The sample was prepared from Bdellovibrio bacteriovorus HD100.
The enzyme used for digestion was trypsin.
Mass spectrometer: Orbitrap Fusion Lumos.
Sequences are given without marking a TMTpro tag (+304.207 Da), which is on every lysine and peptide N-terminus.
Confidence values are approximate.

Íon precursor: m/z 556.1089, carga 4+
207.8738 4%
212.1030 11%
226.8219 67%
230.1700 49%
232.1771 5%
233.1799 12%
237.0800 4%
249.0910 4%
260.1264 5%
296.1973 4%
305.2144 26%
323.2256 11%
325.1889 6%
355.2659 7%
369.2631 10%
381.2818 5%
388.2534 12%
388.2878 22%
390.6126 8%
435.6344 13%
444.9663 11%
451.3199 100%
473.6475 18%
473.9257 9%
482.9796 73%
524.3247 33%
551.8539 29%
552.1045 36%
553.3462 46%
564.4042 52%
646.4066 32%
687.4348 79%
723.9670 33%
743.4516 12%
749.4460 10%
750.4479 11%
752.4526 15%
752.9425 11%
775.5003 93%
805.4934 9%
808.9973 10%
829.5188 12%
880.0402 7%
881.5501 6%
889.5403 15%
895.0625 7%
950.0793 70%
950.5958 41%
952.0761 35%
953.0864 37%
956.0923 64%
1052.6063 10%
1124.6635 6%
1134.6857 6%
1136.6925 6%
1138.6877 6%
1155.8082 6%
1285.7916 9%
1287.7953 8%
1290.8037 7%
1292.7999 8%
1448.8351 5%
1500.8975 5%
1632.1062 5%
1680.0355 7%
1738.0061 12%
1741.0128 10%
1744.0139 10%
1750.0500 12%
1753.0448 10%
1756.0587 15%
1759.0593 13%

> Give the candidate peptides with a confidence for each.
KKYNPNLK, 98%

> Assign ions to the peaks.
451.32: y1, 564.40: y2, 775.50: y4, 388.25: y4++, 889.54: y5, 1052.61: y6, 369.26: b1++, 390.61: b2+++, 444.97: b3+++, 723.97: b4++, 482.98: b4+++, 829.52: b6++, 553.35: b6+++, 551.85: precursor-NH3++++, 325.19: int. PNL, 305.21: whole tag, 552.10: precursor-NH3++++ iso1

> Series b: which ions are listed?
b1, b2, b3, b4 and b6.

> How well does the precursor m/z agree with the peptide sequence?
Since the calculated m/z is 556.1098, the error works out to -1.6 ppm.

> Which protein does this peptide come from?
Large ribosomal subunit protein bL33 (rpmG, A0A1Z3N7D4), residues 43 to 50.

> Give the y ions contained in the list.
y1, y2, y4, y5 and y6.